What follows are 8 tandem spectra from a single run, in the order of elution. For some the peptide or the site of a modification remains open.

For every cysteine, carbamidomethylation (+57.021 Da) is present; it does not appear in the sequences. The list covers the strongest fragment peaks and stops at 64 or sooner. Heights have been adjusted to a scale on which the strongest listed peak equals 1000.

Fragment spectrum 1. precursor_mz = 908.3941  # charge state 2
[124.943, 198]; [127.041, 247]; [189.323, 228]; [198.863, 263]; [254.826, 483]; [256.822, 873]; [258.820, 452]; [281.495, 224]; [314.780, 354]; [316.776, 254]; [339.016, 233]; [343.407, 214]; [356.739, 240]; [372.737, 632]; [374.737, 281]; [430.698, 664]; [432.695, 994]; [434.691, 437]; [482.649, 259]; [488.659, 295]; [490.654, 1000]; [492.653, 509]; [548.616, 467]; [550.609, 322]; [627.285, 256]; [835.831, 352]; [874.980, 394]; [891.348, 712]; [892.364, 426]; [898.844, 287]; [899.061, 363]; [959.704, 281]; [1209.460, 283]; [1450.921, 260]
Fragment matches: none made
Sequences that fit: unassigned

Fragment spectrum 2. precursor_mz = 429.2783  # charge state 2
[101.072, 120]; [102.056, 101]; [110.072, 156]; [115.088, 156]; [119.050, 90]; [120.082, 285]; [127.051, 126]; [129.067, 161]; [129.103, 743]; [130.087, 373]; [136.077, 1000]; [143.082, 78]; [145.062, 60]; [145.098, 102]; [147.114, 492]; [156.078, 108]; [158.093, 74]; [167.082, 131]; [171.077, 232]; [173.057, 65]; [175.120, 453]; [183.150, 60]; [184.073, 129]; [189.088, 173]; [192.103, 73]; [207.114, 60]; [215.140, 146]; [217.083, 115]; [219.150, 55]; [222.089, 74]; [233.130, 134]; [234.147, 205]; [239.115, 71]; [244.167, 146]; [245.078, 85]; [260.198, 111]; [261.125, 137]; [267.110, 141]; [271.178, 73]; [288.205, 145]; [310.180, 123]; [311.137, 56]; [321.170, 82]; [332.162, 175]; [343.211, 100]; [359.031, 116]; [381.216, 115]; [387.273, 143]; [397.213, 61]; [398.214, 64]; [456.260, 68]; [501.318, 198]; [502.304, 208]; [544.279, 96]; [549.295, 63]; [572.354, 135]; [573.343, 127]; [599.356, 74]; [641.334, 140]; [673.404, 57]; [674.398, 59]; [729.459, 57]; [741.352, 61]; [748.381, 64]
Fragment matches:
147.114: y1
260.198: y2
729.459: y6
129.103: y1-H2O
130.087: y1-NH3
101.072: immonium Q
Sequences that fit:
#1 KLDQLLK, probability 15%
#2 KIINEIK, probability 15%
#3 KVQELLK, probability 10%
The fragments do not clearly separate these candidates.

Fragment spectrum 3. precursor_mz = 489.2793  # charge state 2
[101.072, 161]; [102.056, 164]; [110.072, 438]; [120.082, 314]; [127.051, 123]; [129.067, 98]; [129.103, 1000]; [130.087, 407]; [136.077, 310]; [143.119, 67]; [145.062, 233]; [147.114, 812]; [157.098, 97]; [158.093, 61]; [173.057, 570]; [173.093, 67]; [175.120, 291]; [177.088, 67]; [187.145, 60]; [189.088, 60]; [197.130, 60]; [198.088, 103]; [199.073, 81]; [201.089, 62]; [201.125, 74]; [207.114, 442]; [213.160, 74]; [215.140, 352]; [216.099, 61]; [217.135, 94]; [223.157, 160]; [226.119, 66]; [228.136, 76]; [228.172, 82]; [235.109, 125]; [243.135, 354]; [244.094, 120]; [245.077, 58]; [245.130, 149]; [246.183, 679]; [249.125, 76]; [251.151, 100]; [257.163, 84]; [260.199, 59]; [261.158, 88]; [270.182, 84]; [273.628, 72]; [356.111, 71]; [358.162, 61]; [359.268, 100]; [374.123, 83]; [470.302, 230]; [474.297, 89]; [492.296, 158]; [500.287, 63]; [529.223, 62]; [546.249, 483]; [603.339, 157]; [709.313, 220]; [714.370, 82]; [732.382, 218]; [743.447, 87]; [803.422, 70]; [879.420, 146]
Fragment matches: none made
Sequences that fit: no reliable match

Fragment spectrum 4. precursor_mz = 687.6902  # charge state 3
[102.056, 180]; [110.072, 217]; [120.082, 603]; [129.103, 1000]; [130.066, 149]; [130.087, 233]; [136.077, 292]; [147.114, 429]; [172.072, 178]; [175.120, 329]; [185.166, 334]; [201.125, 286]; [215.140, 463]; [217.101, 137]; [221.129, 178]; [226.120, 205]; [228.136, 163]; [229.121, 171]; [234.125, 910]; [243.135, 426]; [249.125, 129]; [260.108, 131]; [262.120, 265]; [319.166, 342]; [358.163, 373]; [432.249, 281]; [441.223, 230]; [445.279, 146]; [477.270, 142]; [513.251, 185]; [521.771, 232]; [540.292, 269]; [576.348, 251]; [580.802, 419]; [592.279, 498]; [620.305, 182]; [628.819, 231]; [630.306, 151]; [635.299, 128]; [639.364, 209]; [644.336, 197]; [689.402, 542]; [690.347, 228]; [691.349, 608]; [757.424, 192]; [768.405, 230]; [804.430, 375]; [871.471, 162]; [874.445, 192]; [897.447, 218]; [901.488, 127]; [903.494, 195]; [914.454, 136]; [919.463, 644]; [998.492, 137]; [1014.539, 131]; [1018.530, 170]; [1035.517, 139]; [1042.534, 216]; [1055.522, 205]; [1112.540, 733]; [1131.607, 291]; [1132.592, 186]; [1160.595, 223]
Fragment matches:
147.114: y1
319.166: y3
432.249: y4
592.279: y5
691.349: y6
804.430: y7
919.463: y8
1018.530: y9
644.336: b5
757.424: b6
871.471: b7
1042.534: b9
521.771: b9++
628.819: b11++
129.103: y1-H2O
130.087: y1-NH3
620.305: b11-NH3++
1014.539: a9
102.056: immonium E
Sequences that fit:
#1 KRTEELNGNVDIVCIGDK isolated at M+1, probability 90%
Residues the ladder does not order: K1-E5, G8-N9, G16-D17

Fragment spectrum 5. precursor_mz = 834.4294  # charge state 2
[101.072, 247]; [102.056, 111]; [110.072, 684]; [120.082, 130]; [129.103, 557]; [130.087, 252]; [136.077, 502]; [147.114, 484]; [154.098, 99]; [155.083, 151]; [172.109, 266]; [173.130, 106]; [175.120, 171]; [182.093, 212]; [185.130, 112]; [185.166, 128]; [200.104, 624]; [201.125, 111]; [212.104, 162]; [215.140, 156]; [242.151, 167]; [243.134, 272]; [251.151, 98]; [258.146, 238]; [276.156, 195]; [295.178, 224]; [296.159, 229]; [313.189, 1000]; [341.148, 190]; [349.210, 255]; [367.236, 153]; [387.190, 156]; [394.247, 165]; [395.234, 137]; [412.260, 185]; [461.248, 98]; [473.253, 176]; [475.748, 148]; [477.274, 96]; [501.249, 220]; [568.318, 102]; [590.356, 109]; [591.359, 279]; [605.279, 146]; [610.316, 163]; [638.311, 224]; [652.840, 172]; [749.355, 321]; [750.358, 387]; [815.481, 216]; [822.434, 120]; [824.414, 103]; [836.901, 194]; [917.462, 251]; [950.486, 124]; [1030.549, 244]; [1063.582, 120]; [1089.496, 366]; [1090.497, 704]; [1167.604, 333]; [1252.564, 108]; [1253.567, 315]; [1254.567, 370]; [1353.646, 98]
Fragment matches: none made
Sequences that fit: unidentified

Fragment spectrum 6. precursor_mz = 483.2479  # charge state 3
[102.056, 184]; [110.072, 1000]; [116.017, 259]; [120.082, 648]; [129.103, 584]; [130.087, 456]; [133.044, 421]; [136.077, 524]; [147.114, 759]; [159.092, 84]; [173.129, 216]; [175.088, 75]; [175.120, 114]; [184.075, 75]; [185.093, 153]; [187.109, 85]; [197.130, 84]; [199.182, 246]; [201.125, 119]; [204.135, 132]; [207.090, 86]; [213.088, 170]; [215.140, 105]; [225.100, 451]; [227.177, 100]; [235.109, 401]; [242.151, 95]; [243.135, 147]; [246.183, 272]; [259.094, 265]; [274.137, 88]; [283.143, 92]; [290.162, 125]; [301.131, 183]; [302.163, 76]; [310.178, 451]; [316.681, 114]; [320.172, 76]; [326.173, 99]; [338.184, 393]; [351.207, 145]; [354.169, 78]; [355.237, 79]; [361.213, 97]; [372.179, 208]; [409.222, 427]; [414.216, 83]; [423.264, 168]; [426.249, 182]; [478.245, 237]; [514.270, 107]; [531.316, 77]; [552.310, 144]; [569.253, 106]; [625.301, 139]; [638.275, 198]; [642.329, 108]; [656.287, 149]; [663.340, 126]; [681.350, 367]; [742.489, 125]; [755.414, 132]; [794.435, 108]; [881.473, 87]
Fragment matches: none made
Sequences that fit: none found
Seems to contain ions of: HSIACSLEELYK, 3+, precursor 483.91. Ions: y1 147.114, b2 225.100, y2 310.178, b3 338.184, b4 409.222, b5 569.253, b6 656.287, y5 681.350

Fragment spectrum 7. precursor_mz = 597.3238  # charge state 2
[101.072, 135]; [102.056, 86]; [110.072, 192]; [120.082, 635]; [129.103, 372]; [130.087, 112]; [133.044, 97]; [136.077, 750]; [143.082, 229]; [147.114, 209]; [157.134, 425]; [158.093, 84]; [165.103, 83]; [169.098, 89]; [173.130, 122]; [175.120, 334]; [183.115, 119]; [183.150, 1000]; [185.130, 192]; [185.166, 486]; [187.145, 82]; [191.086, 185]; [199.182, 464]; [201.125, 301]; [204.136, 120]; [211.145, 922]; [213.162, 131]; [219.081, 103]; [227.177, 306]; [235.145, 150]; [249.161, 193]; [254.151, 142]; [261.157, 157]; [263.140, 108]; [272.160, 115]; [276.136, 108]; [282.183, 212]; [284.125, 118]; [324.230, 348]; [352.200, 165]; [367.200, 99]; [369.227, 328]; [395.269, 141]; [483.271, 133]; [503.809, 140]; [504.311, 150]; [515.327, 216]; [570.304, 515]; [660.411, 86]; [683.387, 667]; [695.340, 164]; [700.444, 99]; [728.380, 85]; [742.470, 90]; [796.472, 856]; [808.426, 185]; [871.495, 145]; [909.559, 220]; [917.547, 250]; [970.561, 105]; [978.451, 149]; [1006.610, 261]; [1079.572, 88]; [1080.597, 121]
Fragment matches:
147.114: y1
261.157: y2
700.444: y7
219.081: b2
129.103: y1-H2O
130.087: y1-NH3
191.086: a2
101.072: immonium Q
120.082: immonium F
Sequences that fit:
#1 SMFQAIAAINK, probability 35%
Further peaks fit a co-eluting peptide: ALPLLLSNPPR, 2+, precursor 595.87. Ions: y1 175.120, b2 185.130, b3 282.183, y3 369.227, b4 395.269, y5 570.304, y6 683.387, y7 796.472, y9 1006.610

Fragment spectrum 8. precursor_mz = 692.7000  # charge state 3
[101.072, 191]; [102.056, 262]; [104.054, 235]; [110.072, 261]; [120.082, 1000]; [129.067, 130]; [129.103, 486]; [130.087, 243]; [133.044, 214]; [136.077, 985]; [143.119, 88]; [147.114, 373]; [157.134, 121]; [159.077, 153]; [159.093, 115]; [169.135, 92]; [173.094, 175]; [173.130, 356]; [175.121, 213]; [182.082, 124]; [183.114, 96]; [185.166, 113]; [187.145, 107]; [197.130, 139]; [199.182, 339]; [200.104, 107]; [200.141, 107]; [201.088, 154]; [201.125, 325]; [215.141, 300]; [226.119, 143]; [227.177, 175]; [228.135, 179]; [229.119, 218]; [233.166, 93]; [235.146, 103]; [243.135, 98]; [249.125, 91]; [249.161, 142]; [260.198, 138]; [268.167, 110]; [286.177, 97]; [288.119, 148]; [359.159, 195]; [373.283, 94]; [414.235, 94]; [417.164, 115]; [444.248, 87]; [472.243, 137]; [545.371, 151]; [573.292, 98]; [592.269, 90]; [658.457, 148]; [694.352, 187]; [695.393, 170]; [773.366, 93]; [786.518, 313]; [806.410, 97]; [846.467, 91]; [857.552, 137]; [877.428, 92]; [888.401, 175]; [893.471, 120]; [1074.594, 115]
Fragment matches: none made
Sequences that fit: unknown

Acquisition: Organism(s): Candida albicans. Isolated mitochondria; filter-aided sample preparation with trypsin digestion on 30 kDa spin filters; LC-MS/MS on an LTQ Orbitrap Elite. The sample: material: isolated mitochondria; extract: FASP trypsin digest. Digestion enzyme: trypsin. Spectra were acquired by HCD fragmentation; the instrument was LTQ Orbitrap Elite.